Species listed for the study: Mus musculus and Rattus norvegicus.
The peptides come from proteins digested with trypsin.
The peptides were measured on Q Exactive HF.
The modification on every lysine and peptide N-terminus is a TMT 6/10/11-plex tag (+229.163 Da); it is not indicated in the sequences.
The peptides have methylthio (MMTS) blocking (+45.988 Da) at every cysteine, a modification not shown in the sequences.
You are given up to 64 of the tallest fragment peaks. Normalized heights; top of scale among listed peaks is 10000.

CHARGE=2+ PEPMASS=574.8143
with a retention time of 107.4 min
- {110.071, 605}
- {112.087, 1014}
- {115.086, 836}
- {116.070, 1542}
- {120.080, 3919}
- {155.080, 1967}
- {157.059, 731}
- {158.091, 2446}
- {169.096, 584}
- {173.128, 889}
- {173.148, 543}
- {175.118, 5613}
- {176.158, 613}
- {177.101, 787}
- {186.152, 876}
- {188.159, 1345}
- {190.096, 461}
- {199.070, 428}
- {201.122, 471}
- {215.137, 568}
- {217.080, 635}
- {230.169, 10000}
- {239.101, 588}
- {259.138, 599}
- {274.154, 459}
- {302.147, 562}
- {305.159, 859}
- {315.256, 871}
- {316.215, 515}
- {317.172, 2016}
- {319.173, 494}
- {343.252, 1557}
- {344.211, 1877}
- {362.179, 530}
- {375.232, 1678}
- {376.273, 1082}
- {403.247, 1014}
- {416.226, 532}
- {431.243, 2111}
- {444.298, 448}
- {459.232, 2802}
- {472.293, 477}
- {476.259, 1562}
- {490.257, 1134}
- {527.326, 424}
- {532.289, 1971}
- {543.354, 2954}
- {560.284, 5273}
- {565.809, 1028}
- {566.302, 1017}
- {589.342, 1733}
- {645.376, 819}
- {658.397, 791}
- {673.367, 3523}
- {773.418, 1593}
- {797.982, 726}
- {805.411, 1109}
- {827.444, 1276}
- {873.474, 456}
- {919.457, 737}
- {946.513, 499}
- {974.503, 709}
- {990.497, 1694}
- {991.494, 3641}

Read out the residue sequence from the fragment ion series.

The precursor at m/z 574.8143 with charge 2+ has a neutral mass of 1147.614 Da.

y series, reading in from the C-terminus, initial value water plus a proton (19.018):
y1 175.118: +156.100 = R
y(n) 476.259: +301.141 = a stretch that the mass alone does not identify
y(n) 589.342: +113.083 = L/I
y(n) 805.411: +216.069 = a gap that may be D + T, or E + S (this step gives no order)
What is left from the last y ion to MH+: 343.21 = N with the terminal +229.16

b series, N-terminal end first, starting from the mass of a proton (1.007):
b1 344.211: +343.204 = N with the terminal +229.16
b2 431.243: +87.032 = S
b3 560.284: +129.041 = E
b4 673.367: +113.083 = L/I
b6 827.444: +154.077 = a gap that may be G + P (this step gives no order)
b7 974.503: +147.059 = F
Gap from the last b ion to MH+ - H2O: 156.11 = R

That gives NSEL(154.077 Da)FR; these steps do not settle the rest. Mass does not tell L from I, so L stands for either.

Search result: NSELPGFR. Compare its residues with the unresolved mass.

- PG: calculated 154.074, observed 154.077
The whole peptide comes to 1147.619 Da, against 1147.614 measured.

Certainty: confident, 99%
Peak annotations: 175.118 [y1 +R], 476.259 [y4 +PGF], 589.342 [y5 +L], 805.411 [y7 +SE], 344.211 [b1 +N], 431.243 [b2 +S], 560.284 [b3 +E], 673.367 [b4 +L], 827.444 [b6 +PG], 974.503 [b7 +F], 158.091 [y1-NH3], 305.159 [y2-NH3], 362.179 [y3-NH3], 459.232 [y4-NH3], 316.215 [a1], 403.247 [a2], 532.289 [a3], 645.376 [a4], 946.513 [a7], 565.809 [precursor-H2O²⁺], 566.302 [precursor-NH3²⁺], 155.080 [int PG], 199.070 [int SE-H2O], 217.080 [int SE], 302.147 [int PGF], 112.087 [R-NH3 immonium], 120.080 [F immonium], 230.169 [tag ion]